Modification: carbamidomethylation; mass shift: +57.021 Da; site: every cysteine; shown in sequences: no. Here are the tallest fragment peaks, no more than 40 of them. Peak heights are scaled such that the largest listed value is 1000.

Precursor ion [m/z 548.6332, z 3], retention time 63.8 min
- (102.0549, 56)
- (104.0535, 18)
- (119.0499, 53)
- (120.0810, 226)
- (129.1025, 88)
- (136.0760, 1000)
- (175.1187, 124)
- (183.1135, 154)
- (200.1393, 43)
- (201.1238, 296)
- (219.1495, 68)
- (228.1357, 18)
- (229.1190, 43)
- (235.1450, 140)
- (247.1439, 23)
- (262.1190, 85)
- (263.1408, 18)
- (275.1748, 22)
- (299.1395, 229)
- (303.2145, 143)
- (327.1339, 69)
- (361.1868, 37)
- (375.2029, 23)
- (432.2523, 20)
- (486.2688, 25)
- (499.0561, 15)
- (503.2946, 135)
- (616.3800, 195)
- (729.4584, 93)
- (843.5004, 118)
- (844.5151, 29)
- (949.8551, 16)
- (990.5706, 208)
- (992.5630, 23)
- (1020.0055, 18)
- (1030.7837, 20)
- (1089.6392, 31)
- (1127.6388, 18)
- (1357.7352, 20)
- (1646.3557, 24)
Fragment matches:
| m/z | ion |
|---|---|
| 102.0549 | a1 |
| 120.0810 | immonium F |
| 136.0760 | immonium Y |
| 175.1187 | y1 |
| 200.1393 | internal-NL-CO |
| 201.1238 | a2 |
| 219.1495 | internal-VF-CO |
| 228.1357 | internal-NL |
| 229.1190 | b2 |
| 235.1450 | internal-VY-CO |
| 247.1439 | internal-VF |
| 262.1190 | internal-FN |
| 263.1408 | internal-VY |
| 299.1395 | internal-YY-CO |
| 303.2145 | y2 |
| 327.1339 | internal-YY |
| 361.1868 | internal-VFN |
| 375.2029 | internal-FNL |
| 432.2523 | y3 |
| 486.2688 | y4-NH3 |
| 503.2946 | y4 |
| 616.3800 | y5 |
| 729.4584 | y6 |
| 843.5004 | y7 |
| 990.5706 | y8 |
| 1089.6392 | y9 |
Potential peptides: {"EVYYVFNLLAEKR": "leaning", "EVYYVFNILAEKR": "doubtful"}

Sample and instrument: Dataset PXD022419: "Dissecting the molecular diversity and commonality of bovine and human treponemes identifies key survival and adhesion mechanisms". Recorded for this sample: material: cell pellet. The proteins had been digested by trypsin. Instrument of acquisition: Q Exactive.